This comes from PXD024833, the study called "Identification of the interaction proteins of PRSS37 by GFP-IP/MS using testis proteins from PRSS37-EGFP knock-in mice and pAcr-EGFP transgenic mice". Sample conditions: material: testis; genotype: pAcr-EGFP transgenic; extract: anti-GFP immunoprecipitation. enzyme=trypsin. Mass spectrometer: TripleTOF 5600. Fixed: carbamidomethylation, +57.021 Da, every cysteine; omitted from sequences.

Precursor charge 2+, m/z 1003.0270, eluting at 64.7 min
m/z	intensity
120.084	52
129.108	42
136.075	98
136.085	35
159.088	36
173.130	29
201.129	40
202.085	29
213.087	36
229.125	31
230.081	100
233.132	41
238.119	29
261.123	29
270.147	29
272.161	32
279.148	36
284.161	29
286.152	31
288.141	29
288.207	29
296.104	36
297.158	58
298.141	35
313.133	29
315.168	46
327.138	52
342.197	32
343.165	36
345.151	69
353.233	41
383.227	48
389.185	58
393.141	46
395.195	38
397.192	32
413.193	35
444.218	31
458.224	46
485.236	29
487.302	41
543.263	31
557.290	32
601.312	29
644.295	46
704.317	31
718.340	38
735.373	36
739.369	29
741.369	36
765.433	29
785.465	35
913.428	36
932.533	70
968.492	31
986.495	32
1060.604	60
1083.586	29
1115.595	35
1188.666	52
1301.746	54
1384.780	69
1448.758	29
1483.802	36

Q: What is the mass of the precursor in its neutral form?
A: The m/z less the proton mass (1.00728), all multiplied by 2, is 2004.039 Da.

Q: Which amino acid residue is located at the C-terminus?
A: Arginine, written R.

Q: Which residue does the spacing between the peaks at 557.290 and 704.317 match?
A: Spacing 147.027 -> methionine (M) with oxidation, residue mass 147.035.

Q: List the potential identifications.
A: ETNLVM[+15.9949]LQQFNALAQLR (confidence 0.99)

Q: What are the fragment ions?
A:
120.084 imm F
213.087 b2-H2O
288.207 y2
389.185 internal-M[+15.9949]LQ
458.224 b4
487.302 y4
557.290 b5
704.317 b6
785.465 y7
932.533 y8
1060.604 y9
1188.666 y10
1301.746 y11
1384.780 y12-CH4SO
1448.758 y12